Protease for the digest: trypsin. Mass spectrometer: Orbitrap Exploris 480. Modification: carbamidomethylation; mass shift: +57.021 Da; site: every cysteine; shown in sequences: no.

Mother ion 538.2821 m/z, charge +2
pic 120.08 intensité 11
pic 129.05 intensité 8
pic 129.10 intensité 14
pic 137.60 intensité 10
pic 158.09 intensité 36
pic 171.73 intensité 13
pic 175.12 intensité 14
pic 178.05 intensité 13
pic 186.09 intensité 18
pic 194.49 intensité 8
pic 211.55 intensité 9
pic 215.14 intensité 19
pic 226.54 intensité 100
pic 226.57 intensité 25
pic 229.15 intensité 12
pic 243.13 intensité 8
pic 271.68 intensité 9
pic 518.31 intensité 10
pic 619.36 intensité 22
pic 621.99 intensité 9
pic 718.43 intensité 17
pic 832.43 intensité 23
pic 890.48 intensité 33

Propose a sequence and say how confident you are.
NAGDVTMIVR (prob. 0.99)

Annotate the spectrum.
175.12 y1; 518.31 y4; 619.36 y5; 718.43 y6; 890.48 y8; 186.09 b2; 158.09 a2

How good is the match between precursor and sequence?
Theory gives m/z 538.2819; the error is then +0.4 ppm.